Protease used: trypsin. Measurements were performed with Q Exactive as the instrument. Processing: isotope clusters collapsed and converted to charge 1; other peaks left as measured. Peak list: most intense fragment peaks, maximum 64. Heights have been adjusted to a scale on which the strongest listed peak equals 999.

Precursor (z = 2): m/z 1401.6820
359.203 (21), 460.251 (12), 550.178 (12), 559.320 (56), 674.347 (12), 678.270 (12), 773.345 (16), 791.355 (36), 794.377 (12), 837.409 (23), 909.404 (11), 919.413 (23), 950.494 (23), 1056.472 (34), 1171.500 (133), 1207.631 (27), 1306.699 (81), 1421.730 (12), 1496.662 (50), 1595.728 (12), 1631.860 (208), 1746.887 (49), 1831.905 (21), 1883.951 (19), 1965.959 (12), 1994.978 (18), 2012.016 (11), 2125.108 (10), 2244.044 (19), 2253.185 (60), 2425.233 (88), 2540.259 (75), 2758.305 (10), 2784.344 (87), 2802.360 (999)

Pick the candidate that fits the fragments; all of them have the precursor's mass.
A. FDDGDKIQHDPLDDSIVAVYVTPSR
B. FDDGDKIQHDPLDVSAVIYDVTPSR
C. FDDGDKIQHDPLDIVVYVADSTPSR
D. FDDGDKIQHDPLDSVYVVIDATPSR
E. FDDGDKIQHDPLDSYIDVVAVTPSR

FDDGDKIQHDPLDVSAVIYDVTPSR (B). b and y ion matches: 21 for A, 27 for B, 19 for C, 19 for D and 21 for E.

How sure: 0.99
Peak labels:
* 359.203 = y3
* 460.251 = y4
* 559.320 = y5
* 674.347 = y6
* 837.409 = y7
* 950.494 = y8
* 1207.631 = y11
* 1306.699 = y12
* 1421.730 = y13
* 1631.860 = y15
* 1746.887 = y16
* 1883.951 = y17
* 2012.016 = y18
* 2125.108 = y19
* 2253.185 = y20
* 2425.233 = y22
* 2540.259 = y23
* 550.178 = b5
* 678.270 = b6
* 791.355 = b7
* 919.413 = b8
* 1056.472 = b9
* 1171.500 = b10
* 1496.662 = b13
* 1595.728 = b14
* 1965.959 = b18
* 2244.044 = b20
* 1994.978 = y18-NH3
* 773.345 = b7-H2O
* 2802.360 = p